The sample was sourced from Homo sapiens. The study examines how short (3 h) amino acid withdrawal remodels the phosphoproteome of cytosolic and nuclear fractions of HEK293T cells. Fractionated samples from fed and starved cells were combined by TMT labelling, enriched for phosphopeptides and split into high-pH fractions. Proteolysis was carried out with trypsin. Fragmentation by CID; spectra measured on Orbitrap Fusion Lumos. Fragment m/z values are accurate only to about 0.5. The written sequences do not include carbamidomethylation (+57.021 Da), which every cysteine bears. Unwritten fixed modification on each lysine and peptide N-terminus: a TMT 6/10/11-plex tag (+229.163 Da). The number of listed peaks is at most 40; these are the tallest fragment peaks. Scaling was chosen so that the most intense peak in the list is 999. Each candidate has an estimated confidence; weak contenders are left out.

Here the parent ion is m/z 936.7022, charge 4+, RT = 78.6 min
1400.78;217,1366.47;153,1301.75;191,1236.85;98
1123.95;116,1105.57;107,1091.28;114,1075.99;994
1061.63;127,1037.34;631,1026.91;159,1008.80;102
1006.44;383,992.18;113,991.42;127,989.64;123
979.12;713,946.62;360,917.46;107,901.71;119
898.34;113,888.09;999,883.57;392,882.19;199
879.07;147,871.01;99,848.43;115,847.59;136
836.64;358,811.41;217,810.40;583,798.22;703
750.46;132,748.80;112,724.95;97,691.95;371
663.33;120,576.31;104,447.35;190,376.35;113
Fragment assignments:
1075.99	b18^2+
979.12	y25^3+
798.22	y12^2+
1037.34	y17^2+
810.40	b5
691.95	y17^3+
946.62	y24^3+
836.64	b13^2+
1400.78	y10
811.41	b5 isotope
882.19	y14^2+
447.35	y2
1026.91	b18-98^2+ or y27-98^3+
847.59	y6
750.46	y5
991.42	b16^2+ or b17-98^2+
663.33	y4
376.35	y1
1105.57	b8-98
576.31	y3
1008.80	y16^2+
1236.85	b21^2+
724.95	y18^3+
Candidate peptides:
#1 QLPLEPES(+79.97)PSGQVGPRPAPPQEES(+79.97)PSSEAK	leaning
#2 QLPLEPESPS(+79.97)GQVGPRPAPPQEES(+79.97)PSSEAK	doubtful
Too few site-determining ions to place the modification firmly.
Protein's organism: Homo sapiens
Observed mass: 3742.780 Da